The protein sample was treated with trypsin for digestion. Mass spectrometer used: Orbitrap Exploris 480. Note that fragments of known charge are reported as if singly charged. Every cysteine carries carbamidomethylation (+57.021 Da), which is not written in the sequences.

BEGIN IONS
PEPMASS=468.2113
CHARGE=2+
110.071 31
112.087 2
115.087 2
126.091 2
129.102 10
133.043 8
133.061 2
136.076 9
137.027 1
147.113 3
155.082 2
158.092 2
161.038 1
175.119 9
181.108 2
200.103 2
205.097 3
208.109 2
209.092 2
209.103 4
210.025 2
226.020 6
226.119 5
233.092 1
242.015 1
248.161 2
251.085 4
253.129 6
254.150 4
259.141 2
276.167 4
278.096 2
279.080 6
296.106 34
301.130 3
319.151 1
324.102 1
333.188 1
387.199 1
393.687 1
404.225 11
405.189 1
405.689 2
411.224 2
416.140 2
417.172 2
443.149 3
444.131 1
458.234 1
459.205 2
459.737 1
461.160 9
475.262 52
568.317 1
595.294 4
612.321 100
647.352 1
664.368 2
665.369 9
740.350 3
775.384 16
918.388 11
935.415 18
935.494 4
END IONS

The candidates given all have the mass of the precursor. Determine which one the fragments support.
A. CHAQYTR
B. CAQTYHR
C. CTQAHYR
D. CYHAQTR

It is D, CYHAQTR. Number of matched b and y ions: 3 for A, 2 for B, 2 for C and 8 for D.

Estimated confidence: 99%
Peak identities:
y(5)+ 612.321
y(4)+ 475.262
a(2)+ 296.106
immonium H 110.071
p+ 935.415
y(6)+ 775.384
y(3)+ 404.225
b(3)+ 461.160
y(1)+ 175.119
immonium Y 136.076
a(1)+ 133.043
y(2)+ 276.167
y(5)-NH3+ 595.294
internal HA 209.103
b(3)-H2O+ 443.149
internal YH 301.130
y(2)-NH3+ 259.141
immonium R-NH3 112.087
y(1)-NH3+ 158.092
internal AQ 200.103
internal HA-CO 181.108
p-H2O++ 459.205
y(4)-NH3+ 458.234
y(3)-NH3+ 387.199
b(2)+ 324.102